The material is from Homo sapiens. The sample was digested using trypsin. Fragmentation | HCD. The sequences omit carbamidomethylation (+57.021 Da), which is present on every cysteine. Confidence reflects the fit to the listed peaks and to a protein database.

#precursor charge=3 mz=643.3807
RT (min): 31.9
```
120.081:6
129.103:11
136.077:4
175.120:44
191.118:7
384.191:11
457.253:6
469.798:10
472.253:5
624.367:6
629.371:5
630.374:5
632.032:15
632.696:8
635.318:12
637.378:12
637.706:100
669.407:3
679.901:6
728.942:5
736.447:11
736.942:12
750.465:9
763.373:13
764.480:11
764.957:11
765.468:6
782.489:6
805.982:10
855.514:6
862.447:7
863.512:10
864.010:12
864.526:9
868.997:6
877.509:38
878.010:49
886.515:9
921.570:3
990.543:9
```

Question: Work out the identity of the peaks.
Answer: 136.077: imm Y | 175.120: y1 | 384.191: y3-NH3 | 457.253: b4 | 469.798: b8++ | 472.253: y4 | 630.374: y10++ | 635.318: y5 | 637.378: parent-H2O+++ | 637.706: parent-NH3+++ | 669.407: b6 | 679.901: y11++ | 728.942: b12++ | 736.447: y12++ | 763.373: y6 | 764.480: b7-H2O | 765.468: b7-NH3 | 782.489: b7 | 805.982: y13-NH3++ | 855.514: y14-NH3++ | 862.447: y7 | 868.997: b15-NH3++ | 877.509: b15++ | 878.010: b15++ M+1 | 921.570: b8-NH3 | 990.543: y8

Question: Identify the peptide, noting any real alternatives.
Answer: NSVRLVIRKVQYAPER (prob. 99%)